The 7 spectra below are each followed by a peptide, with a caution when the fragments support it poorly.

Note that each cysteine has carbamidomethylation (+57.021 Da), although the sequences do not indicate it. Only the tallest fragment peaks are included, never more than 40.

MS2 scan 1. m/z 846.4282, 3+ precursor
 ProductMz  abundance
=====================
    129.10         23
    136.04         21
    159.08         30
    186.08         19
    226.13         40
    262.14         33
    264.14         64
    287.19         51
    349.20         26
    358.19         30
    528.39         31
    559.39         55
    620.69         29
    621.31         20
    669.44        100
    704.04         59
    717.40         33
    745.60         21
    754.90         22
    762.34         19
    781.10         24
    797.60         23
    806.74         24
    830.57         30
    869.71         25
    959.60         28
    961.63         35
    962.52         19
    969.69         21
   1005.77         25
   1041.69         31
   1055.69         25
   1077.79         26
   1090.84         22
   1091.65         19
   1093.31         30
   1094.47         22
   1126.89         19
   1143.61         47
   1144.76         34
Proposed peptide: TGQAGSLSGS(+79.97)PKPFSPQLSAPITTK [50%] / TGQAGSLSGSPKPFS(+79.97)PQLSAPITTK [40%] / TGQAGSLS(+79.97)GSPKPFSPQLSAPITTK [5%]
Labelled peaks under the best match: y1-H2O at 129.10; b2 at 159.08; b3 at 287.19; y3 at 349.20; b4 at 358.19; y10 2+ at 528.39; y5 at 559.39; y7 at 717.40; y15-H2O 2+ at 797.60; y15 2+ at 806.74; y8 at 830.57; y17-H3PO4 2+ at 869.71; y19-H3PO4 2+ at 969.69; y21-H3PO4 2+ at 1041.69; y10 at 1055.69; y21 2+ at 1090.84

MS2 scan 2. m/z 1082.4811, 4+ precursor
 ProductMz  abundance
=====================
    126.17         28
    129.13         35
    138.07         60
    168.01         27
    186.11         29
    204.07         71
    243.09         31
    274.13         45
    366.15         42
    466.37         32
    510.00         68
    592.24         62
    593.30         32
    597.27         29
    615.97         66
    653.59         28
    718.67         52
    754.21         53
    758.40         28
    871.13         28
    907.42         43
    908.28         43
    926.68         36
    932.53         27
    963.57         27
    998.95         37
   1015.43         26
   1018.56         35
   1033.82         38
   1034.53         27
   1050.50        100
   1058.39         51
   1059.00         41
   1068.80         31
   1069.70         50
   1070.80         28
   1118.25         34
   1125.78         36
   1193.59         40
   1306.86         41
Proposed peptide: no reliable match

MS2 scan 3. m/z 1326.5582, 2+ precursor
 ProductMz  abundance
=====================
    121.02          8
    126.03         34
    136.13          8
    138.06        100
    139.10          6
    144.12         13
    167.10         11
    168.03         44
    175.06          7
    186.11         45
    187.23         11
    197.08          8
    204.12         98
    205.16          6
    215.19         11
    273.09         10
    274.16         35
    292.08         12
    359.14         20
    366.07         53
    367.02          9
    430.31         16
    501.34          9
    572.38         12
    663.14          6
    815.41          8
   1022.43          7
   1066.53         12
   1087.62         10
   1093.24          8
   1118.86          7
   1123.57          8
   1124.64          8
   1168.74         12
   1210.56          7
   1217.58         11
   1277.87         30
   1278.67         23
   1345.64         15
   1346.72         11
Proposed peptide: unassigned

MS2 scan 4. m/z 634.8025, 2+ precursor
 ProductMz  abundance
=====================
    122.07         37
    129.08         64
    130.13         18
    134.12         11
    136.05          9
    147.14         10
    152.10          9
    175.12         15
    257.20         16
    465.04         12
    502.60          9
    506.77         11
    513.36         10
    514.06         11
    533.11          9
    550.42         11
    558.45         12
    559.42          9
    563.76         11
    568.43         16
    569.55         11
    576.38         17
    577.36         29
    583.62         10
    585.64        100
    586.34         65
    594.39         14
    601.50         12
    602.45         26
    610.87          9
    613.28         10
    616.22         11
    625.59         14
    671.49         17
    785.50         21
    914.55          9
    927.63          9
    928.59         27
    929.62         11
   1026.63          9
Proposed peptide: AGQENISVS(+79.97)KR [65%] / AGQENIS(+79.97)VSKR [30%]
Labelled peaks under the best match: b2 at 129.08; y1 at 175.12; b3 at 257.20; y8 2+ at 506.77; y10-H3PO4 2+ at 550.42; y5-H3PO4 at 558.45; precursor-H3PO4 2+ at 585.64; b6 at 613.28; y6-H3PO4 at 671.49; y7-H3PO4 at 785.50; y8-H3PO4 at 914.55

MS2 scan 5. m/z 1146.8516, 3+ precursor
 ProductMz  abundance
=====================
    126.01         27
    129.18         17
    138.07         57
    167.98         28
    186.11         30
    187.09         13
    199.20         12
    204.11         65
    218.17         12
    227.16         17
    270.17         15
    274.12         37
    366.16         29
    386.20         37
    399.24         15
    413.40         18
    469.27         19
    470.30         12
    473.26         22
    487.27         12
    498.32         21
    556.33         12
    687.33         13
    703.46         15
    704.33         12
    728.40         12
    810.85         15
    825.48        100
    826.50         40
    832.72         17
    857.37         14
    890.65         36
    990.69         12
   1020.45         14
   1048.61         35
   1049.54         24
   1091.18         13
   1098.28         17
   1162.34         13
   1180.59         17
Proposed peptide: unassigned

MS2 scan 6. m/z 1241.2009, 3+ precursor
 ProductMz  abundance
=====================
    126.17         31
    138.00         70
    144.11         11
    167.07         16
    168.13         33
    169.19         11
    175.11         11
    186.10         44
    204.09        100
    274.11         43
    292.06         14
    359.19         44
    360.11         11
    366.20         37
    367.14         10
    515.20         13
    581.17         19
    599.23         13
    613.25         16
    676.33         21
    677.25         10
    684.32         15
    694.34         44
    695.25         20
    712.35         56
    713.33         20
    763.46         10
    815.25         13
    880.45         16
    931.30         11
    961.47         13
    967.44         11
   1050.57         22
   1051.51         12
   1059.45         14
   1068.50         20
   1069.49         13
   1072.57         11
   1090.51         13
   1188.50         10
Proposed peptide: no confident match

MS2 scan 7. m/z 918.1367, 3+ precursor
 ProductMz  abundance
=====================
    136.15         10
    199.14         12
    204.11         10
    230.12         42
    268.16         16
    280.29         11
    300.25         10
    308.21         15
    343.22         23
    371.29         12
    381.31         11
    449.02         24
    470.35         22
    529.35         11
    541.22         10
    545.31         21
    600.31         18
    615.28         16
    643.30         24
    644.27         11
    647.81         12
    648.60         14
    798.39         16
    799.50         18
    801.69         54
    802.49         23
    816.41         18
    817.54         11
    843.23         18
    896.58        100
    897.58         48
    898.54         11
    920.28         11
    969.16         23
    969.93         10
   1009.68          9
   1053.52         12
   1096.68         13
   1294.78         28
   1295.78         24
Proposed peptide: TQLWASEPGT(+79.97)PPLPTSLPSQNPILK [95%]
Modified residues: phosphorylation on T10 | Backbone bonds with an ion: 12 of 24
Labelled peaks: b2 at 230.12; b3 at 343.22; y8 2+ at 449.02; y4 at 470.35; b4 at 529.35; b5 at 600.31; y12 2+ at 647.81; b7-H2O at 798.39; y7 at 799.50; y15 2+ at 801.69; b7 at 816.41; b7 isotope at 817.54; y16-H3PO4 2+ at 843.23; y8 at 896.58; y8 isotope at 897.58; y18 2+ at 969.16; y9 at 1009.68; b10-H3PO4 at 1053.52; y10 at 1096.68; y12 at 1294.78; y12 isotope at 1295.78

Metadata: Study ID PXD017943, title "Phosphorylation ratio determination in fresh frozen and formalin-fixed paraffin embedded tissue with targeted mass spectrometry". This one is from Homo sapiens. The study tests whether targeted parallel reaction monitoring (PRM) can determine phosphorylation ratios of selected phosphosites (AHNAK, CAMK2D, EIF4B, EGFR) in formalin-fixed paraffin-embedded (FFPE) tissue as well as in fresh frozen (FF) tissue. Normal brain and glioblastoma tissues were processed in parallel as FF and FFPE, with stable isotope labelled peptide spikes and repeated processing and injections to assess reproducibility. Mass spectrometer: Orbitrap Fusion Lumos. The fragment scans are low resolution (about ±0.5 m/z).